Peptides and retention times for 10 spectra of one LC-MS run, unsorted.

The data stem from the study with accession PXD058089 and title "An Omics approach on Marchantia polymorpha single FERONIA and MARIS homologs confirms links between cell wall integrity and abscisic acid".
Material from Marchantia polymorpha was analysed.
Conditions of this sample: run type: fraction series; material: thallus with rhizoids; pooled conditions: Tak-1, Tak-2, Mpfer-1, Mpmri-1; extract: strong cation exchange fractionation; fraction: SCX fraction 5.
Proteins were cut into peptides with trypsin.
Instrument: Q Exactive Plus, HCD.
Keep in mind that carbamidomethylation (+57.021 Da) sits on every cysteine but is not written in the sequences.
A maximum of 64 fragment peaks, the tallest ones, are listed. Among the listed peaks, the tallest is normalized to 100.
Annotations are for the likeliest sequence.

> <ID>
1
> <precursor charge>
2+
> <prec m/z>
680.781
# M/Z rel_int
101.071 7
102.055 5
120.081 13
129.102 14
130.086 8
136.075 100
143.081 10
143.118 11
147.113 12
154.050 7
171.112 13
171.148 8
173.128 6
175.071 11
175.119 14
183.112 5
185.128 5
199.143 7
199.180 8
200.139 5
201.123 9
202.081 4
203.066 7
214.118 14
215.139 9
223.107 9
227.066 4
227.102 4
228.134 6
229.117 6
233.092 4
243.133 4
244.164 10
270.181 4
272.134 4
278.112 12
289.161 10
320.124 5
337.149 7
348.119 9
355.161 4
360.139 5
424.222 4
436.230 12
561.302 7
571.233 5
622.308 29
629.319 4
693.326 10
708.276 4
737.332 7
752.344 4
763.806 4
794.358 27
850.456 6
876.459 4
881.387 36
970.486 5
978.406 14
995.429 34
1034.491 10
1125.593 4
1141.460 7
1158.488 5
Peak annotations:
F immonium: 120.081
Y immonium: 136.075
a2: 175.071
y1: 175.119
int NS: 202.081
b2: 203.066
y2-NH3: 272.134
int YN: 278.112
y2: 289.161
b3-H2O: 348.119
y3: 436.230
y9-NH3^2+: 571.233
y4: 622.308
y5: 737.332
y6: 794.358
y7: 881.387
y8-NH3: 978.406
y8: 995.429
y9-NH3: 1141.460
y9: 1158.488
Call: DSYNSGDWFNR (confidence 0.99)
tR = 68.6 min

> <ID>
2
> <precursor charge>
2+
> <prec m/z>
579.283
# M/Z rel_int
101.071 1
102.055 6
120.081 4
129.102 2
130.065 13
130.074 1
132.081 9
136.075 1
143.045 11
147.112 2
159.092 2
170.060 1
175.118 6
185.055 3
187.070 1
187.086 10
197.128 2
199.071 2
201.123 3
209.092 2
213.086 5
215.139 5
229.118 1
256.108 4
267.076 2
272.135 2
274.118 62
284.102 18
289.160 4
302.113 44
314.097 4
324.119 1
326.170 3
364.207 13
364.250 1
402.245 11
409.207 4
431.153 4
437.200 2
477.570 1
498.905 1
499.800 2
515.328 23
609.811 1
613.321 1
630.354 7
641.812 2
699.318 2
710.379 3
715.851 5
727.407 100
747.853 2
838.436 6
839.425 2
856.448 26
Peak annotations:
E immonium: 102.055
W immonium: 159.092
y1: 175.118
int DI-CO: 201.123
int PD: 213.086
int DI: 229.118
y2-NH3: 272.135
a2: 274.118
b2-H2O: 284.102
y2: 289.160
b2: 302.113
int PDI: 326.170
y6^2+: 364.207
y3: 402.245
b3: 431.153
y4: 515.328
y5: 630.354
y6-NH3: 710.379
y6: 727.407
y7-H2O: 838.436
y7-NH3: 839.425
y7: 856.448
Call: DWEPDILNR (confidence 0.99)
tR = 78.1 min

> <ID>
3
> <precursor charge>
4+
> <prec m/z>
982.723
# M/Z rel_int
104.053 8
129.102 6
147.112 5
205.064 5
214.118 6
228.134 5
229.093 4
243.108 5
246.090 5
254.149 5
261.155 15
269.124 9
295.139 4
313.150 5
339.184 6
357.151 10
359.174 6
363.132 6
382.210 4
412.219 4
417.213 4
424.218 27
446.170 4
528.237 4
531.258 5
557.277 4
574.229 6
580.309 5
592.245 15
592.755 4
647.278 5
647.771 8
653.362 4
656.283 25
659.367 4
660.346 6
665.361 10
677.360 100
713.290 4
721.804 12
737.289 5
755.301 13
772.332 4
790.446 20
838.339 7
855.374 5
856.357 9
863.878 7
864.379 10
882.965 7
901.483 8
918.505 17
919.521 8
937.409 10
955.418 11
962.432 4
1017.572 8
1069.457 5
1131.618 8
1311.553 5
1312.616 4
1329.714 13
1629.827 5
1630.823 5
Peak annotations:
M immonium: 104.053
y1-H2O: 129.102
y1: 147.112
b2: 205.064
int VN: 214.118
int NI: 228.134
int NN: 229.093
int NQ: 243.108
int MN: 246.090
int PGV: 254.149
y2: 261.155
int NPT-H2O: 295.139
int NPT: 313.150
y6^2+: 339.184
int NNQ: 357.151
int QMV: 359.174
b4: 363.132
int PTNV: 412.219
int ATLM: 417.213
y3: 424.218
b5-H2O: 446.170
b6-CH4SO: 528.237
int PGVYN: 531.258
b6-H2O: 574.229
y5: 580.309
int PTNVQL: 653.362
y12^2+: 665.361
y6: 677.360
b7-H2O: 737.289
b7: 755.301
y7: 790.446
b8-H2O: 838.339
b8: 856.357
y8-NH3: 901.483
y8: 918.505
b9-H2O: 937.409
b9: 955.418
y9: 1017.572
b10: 1069.457
y10: 1131.618
b12: 1311.553
y12: 1329.714
y15: 1629.827
y15 13C: 1630.823
Call: M[Oxidation]GGTTQYTVNNQMVNATLMNIADNPTNVQLPGVYNK (confidence 0.99)
tR = 93.7 min

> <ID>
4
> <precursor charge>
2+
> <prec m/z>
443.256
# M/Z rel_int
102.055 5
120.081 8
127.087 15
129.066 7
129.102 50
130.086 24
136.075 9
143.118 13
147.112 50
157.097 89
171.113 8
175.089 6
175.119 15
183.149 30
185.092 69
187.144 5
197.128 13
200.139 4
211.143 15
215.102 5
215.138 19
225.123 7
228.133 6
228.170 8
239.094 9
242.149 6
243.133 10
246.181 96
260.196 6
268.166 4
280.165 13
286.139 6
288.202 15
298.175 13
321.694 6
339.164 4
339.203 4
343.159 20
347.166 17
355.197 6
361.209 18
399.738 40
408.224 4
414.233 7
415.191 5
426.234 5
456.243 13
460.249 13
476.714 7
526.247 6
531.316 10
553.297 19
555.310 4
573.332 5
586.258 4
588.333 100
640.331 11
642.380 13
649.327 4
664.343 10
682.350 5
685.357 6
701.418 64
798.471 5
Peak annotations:
int GA: 129.066
y1-H2O: 129.102
y1-NH3: 130.086
int LG-CO: 143.118
y1: 147.112
a2: 157.097
int LG: 171.113
int PL-CO: 183.149
b2: 185.092
int PL: 211.143
int VD: 215.102
int GAV: 228.133
y2-H2O: 228.170
int LGA: 242.149
y2: 246.181
int PLG: 268.166
b3-H2O: 280.165
int AVD: 286.139
b3: 298.175
int PLGA: 339.203
int GAVD: 343.159
b4: 355.197
y3: 361.209
y8^2+: 399.738
b5-H2O: 408.224
b5: 426.234
y5: 531.316
int PLGAVD: 553.297
y6: 588.333
b7: 640.331
y7: 701.418
y8: 798.471
Call: SPLGAVDVK (confidence 0.99)
tR = 44.3 min

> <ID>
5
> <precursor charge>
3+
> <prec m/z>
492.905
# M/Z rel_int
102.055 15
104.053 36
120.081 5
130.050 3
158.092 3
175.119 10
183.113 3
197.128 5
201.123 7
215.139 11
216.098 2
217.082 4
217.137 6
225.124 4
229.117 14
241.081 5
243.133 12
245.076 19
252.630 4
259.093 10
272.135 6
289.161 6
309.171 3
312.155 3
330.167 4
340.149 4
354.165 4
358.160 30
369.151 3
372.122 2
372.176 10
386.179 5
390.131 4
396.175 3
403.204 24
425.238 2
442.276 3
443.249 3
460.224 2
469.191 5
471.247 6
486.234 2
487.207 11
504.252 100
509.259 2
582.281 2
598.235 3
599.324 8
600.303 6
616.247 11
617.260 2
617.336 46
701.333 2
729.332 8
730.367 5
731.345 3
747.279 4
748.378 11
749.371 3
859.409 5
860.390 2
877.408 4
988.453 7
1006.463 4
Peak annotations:
E immonium: 102.055
M immonium: 104.053
y1-NH3: 158.092
y1: 175.119
int LT-H2O: 197.128
a2: 201.123
int LT: 215.139
int TN: 216.098
int DE-CO: 217.082
int EI-H2O: 225.124
b2: 229.117
int EE-H2O: 241.081
int EI: 243.133
int DE: 245.076
y4^2+: 252.630
int EE: 259.093
y2-NH3: 272.135
y2: 289.161
y5^2+: 309.171
a3: 330.167
b3-H2O: 340.149
int EIE-H2O: 354.165
b3: 358.160
int EEM-H2O: 372.122
int EIE: 372.176
y3-NH3: 386.179
int EEM: 390.131
y3: 403.204
a4: 443.249
int MLTN: 460.224
b4: 471.247
int DEIE: 487.207
y4: 504.252
b5-H2O: 582.281
y5-H2O: 599.324
y5-NH3: 600.303
y5: 617.336
a6: 701.333
b6: 729.332
y6-H2O: 730.367
y6-NH3: 731.345
y6: 748.378
y7-H2O: 859.409
y7-NH3: 860.390
y7: 877.408
y8-H2O: 988.453
y8: 1006.463
Call: IDEIEEMLTNNR (confidence 0.99)
tR = 80.1 min

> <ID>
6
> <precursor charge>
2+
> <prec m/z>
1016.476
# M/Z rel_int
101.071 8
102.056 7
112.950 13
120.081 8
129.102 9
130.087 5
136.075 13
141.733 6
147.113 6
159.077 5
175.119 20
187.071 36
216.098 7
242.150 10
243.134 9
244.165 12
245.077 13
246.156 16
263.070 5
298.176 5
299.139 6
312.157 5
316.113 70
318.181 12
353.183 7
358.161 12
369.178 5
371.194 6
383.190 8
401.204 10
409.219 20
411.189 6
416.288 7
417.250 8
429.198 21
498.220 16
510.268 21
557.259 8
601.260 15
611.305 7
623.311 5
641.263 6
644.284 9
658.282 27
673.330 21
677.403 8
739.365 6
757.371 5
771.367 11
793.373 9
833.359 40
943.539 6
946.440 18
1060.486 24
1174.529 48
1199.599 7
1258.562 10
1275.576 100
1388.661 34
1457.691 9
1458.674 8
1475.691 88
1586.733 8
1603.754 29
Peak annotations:
Q immonium: 101.071
E immonium: 102.056
Y immonium: 136.075
a2: 159.077
y1: 175.119
b2: 187.071
int QS: 216.098
int LQ: 242.150
int EL: 243.134
int DE: 245.077
y2: 246.156
b3: 316.113
int ELQ-H2O: 353.183
int DEL: 358.161
int ELQ: 371.194
a4: 401.204
y3: 409.219
b4-H2O: 411.189
b4: 429.198
y4: 510.268
b5: 557.259
b6: 644.284
y5: 673.330
b7-H2O: 739.365
b7: 757.371
y13-H2O^2+: 793.373
y6: 833.359
y7: 946.440
y8: 1060.486
y9: 1174.529
b11: 1199.599
y10: 1275.576
y11: 1388.661
y12-H2O: 1457.691
y12-NH3: 1458.674
y12: 1475.691
y13-NH3: 1586.733
y13: 1603.754
Call: ADELQSLTNNLCYTYAR (confidence 0.99)
tR = 84.0 min

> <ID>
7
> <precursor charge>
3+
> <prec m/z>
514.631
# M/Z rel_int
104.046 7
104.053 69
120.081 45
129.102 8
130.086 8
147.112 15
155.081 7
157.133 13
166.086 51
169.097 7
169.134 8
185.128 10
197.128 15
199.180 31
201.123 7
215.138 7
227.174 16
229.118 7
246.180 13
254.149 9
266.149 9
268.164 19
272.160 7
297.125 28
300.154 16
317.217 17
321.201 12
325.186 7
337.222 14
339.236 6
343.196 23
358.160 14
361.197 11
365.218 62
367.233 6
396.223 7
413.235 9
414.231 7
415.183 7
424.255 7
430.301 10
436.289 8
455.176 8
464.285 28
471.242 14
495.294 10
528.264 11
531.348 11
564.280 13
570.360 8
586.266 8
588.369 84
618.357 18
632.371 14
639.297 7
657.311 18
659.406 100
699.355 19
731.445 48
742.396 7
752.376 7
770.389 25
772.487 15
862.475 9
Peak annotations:
y1-H2O: 129.102
y1-NH3: 130.086
y1: 147.112
a2: 199.180
b2: 227.174
y2: 246.180
int GTI-H2O: 254.149
int GTI: 272.160
int LDA: 300.154
y3: 317.217
y7-H2O^2+: 321.201
int LAGT: 343.196
int LED: 358.160
y12^3+: 396.223
int LDAL: 413.235
int DLDA: 415.183
y4: 430.301
b4: 471.242
y5: 531.348
y6-H2O: 570.360
y6: 588.369
y7: 659.406
b6: 699.355
a7: 742.396
b7-H2O: 752.376
b7: 770.389
y8: 772.487
Call: LLEDLDALAGTIAVK (confidence 0.99)
tR = 91.7 min

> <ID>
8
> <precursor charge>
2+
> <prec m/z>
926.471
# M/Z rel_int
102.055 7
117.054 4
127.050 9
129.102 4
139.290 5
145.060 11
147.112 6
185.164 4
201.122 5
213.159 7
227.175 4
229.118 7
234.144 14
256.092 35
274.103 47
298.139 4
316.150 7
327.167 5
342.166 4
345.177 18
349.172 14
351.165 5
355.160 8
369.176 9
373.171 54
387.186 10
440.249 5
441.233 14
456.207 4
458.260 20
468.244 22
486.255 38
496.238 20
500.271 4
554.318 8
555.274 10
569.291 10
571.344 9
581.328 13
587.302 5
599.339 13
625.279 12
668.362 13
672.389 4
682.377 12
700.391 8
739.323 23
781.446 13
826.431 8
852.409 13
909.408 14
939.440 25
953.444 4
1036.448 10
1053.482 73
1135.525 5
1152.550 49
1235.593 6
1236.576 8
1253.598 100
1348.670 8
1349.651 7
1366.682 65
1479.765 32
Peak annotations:
E immonium: 102.055
b2-H2O: 127.050
y1-H2O: 129.102
b2: 145.060
y1: 147.112
int VL-CO: 185.164
int TV: 201.122
int VL: 213.159
int LL: 227.175
int EV: 229.118
y2: 234.144
b3-H2O: 256.092
b3: 274.103
int SEV-H2O: 298.139
int SEV: 316.150
a4: 345.177
y3: 349.172
b4-H2O: 355.160
b4: 373.171
a5: 458.260
b5-H2O: 468.244
b5: 486.255
y4: 496.238
a6: 571.344
b6-H2O: 581.328
b6: 599.339
y5: 625.279
a7: 672.389
b7-H2O: 682.377
b7: 700.391
y6: 739.323
b8-H2O: 781.446
y7: 852.409
y8: 939.440
y9-NH3: 1036.448
y9: 1053.482
y10-NH3: 1135.525
y10: 1152.550
y11-H2O: 1235.593
y11-NH3: 1236.576
y11: 1253.598
y12-H2O: 1348.670
y12-NH3: 1349.651
y12: 1366.682
y13: 1479.765
Call: GSEVLLTVNSLNEFDSK (confidence 0.99)
tR = 85.3 min

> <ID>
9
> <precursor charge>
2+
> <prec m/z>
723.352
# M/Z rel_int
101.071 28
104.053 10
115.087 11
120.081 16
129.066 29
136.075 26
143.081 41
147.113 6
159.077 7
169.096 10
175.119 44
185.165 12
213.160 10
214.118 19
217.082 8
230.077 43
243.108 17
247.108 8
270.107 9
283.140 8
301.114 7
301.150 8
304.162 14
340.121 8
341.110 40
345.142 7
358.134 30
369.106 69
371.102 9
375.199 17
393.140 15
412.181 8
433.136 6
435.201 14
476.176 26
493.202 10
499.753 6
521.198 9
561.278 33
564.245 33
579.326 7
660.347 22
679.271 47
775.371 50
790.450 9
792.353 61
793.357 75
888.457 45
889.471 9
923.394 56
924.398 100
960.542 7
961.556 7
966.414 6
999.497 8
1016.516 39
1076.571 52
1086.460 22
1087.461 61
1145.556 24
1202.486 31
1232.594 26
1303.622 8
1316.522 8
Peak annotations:
Q immonium: 101.071
a2: 115.087
b2: 143.081
y1: 175.119
b3: 214.118
b4-H2O: 283.140
b4: 301.150
y2: 304.162
int SEQ: 345.142
y3: 375.199
b5-H2O: 412.181
y8-H2O^2+: 499.753
y4: 561.278
y5: 660.347
y6: 775.371
y7: 888.457
y8-NH3: 999.497
y8: 1016.516
y9: 1145.556
y10: 1232.594
y11: 1303.622
Call: AAASEQLDVWAER (confidence 0.99)
Apparently also in the isolation window: GANDYMLDEMER (2+), giving b2 129.066, b3 243.108, b4 358.134, y3 435.201, b5 521.198, y4 564.245, y5 679.271, y6 792.353, y7 923.394, y8 1086.460
tR = 70.0 min

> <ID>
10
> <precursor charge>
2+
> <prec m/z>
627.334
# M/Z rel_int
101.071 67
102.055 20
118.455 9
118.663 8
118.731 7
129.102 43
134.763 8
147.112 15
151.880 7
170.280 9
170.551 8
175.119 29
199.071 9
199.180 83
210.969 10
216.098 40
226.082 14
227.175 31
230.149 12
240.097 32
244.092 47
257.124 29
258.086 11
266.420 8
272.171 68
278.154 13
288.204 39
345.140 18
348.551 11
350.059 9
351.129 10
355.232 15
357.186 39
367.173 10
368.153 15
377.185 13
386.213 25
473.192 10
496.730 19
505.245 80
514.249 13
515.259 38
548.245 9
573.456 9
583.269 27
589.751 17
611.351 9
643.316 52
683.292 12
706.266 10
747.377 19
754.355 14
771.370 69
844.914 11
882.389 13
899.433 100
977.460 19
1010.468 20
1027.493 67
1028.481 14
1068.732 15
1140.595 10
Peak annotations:
Q immonium: 101.071
E immonium: 102.055
y1: 175.119
a2: 199.180
int EN-CO: 216.098
int EN-H2O: 226.082
b2: 227.175
int EN: 244.092
int QQ: 257.124
y2: 272.171
b3: 355.232
y6-H2O^2+: 377.185
y3: 386.213
y8-H2O^2+: 505.245
y8^2+: 514.249
y4: 515.259
b5: 611.351
y5: 643.316
y6: 771.370
y7: 899.433
y8-NH3: 1010.468
y8: 1027.493
Call: LLQQQQENPR (confidence 0.99)
tR = 23.4 min